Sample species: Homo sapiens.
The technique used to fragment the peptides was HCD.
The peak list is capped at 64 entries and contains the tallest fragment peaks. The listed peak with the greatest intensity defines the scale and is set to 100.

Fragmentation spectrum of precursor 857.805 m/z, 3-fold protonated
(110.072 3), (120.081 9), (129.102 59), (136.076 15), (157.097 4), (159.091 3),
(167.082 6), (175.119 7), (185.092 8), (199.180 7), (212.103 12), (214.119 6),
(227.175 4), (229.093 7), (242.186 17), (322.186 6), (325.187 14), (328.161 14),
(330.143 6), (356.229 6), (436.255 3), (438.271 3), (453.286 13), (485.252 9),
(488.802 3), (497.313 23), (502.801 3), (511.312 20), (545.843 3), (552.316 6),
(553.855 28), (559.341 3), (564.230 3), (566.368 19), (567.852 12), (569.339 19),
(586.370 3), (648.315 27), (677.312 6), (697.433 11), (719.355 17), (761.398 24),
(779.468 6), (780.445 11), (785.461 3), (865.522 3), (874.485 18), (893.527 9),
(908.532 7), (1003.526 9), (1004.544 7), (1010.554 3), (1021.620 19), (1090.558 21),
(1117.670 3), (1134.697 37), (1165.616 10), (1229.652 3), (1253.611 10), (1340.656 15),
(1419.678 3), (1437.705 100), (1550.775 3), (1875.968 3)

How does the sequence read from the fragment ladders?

Precursor neutral mass is 2570.393 Da (m/z 857.805, charge state 3+).

Reading the y ions from the C-terminus, with water plus a proton (19.018) as the start:
y1 175.119: +156.101 = R
y2 322.186: +147.067 = F
y3 485.252: +163.066 = Y
y4 648.315: +163.063 = Y
y5 761.398: +113.083 = L/I
y6 874.485: +113.087 = L/I
y7 1003.526: +129.041 = E
y8 1090.558: +87.032 = S
y9 1253.611: +163.053 = Y
y10 1340.656: +87.045 = S
y11 1437.705: +97.049 = P
y12 1550.775: +113.070 = L/I
Whole peptide (MH+) minus the last y ion: 1020.63 = a stretch of undetermined residues

b ladder, read from the N-terminal end, beginning with a proton (1.007):
b2 242.186: +241.179 = a gap consistent with K + L/I
b3 356.229: +114.043 = N
b(n) 569.339: +213.110 = a gap consistent with G + R, or N + V
b(n) 697.433: +128.094 = K
b(n) 908.532: +211.099 = a gap consistent with N + P
b(n) 1021.620: +113.088 = L/I
b(n) 1134.697: +113.077 = L/I

So far the sequence reads [241.179]N[213.110]K[211.099]LLPSYSELLYYFR, with masses in place of the unread parts. Read L as L or I.

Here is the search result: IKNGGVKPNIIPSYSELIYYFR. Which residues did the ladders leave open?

The gap of 241.179 is IK, calculated 241.179.
The gap of 213.110 is GGV, calculated 213.111.
The gap of 211.099 is PN, calculated 211.096.
Whole peptide: calculated 2570.390 Da, measured 2570.393.

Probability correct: 0.99
Peak labels: 175.119 is y1, 322.186 is y2, 485.252 is y3, 648.315 is y4, 761.398 is y5, 874.485 is y6, 1003.526 is y7, 1090.558 is y8, 1253.611 is y9, 1340.656 is y10, 1437.705 is y11, 719.355 is y11^2, 1550.775 is y12, 1165.616 is y20^2, 1229.652 is y21^2, 242.186 is b2, 356.229 is b3, 569.339 is b6, 697.433 is b7, 908.532 is b9, 1021.620 is b10, 511.312 is b10^2, 1134.697 is b11, 567.852 is b11^2, 1419.678 is y11-18, 552.316 is b6-17, 502.801 is b10-17^2, 1117.670 is b11-17, 559.341 is b11-17^2, 129.102 is internal GV-28, 157.097 is internal GV, 167.082 is internal PS-18, 185.092 is internal PS, 199.180 is internal II-28, 212.103 is internal PN, 214.119 is internal GGV, 227.175 is internal II, 229.093 is internal NGG, 325.187 is internal PNI, 328.161 is internal NGGV, 438.271 is internal PNII, 453.286 is internal KPNI, 564.230 is internal PSYSE, 677.312 is internal PSYSEL, 120.081 is imm. F, 136.076 is imm. Y